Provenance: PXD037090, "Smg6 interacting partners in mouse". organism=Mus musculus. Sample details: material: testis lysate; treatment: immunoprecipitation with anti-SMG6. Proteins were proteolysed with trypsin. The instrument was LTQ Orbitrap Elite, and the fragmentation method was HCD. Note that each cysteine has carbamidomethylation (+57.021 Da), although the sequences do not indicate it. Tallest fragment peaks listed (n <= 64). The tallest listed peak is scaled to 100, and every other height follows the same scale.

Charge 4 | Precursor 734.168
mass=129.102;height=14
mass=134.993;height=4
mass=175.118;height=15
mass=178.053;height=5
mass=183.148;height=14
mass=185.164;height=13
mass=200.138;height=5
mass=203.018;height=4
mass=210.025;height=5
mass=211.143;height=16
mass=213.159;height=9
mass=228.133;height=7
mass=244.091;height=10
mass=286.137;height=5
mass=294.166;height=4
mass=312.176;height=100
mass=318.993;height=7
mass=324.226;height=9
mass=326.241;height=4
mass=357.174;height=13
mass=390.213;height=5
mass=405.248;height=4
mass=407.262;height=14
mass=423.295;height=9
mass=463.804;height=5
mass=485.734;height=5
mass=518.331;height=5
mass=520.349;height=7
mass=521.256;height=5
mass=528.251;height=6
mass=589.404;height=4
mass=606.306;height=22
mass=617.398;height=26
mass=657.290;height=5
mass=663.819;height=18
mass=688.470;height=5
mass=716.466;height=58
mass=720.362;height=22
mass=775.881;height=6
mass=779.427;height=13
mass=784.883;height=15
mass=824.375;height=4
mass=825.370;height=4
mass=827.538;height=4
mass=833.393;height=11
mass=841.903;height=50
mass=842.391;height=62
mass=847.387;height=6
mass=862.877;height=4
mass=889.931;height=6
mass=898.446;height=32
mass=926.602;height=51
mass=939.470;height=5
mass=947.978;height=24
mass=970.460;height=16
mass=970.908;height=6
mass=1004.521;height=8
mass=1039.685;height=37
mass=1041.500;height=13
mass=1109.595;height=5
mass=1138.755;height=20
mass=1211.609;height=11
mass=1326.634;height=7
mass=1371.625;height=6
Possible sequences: {"KYILVVPLIVINELDGLAKGQETDHR": 0.99}
Mods: none
Elemental formula: C133H221N35O39
Calculated mass: 2932.6386 Da
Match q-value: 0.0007
Protein: Telomerase-binding protein EST1A (Smg6, P61406)
Position in protein: 1269-1294
Species: Mus musculus
Observed mass: 2932.643 Da
Stretches of unproven order: K1-I3, G16-L17, K19-Q21, T23-D24
What each peak is: 175.118 y(1); 183.148 int. PL-CO; 185.164 int. LV-CO; 200.138 int. AK; 211.143 int. PL; 213.159 int. LV; 228.133 int. IN; 244.091 int. NE; 286.137 int. LDG; 294.166 y(2)-H2O; 312.176 y(2); 324.226 int. PLI; 326.241 int. ILV; 357.174 int. INE; 405.248 b(3); 407.262 b(7)^2; 423.295 int. VPLI; 463.804 b(8)^2; 485.734 y(8)^2; 518.331 b(4); 520.349 b(9)^2; 521.256 y(9)^2; 528.251 y(4); 589.404 a(5); 606.306 y(11)^2; 617.398 b(5); 657.290 y(5); 663.819 y(12)^2; 688.470 a(6); 716.466 b(6); 720.362 y(13)^2; 775.881 y(14)-H2O^2; 784.883 y(14)^2; 833.393 y(15)-NH3^2; 841.903 y(15)^2; 889.931 y(16)-NH3^2; 898.446 y(16)^2; 926.602 b(8); 939.470 y(17)-NH3^2; 947.978 y(17)^2; 970.460 y(8); 1004.521 y(18)^2; 1039.685 b(9); 1041.500 y(9); 1109.595 y(20)^2; 1138.755 b(10); 1211.609 y(11); 1326.634 y(12)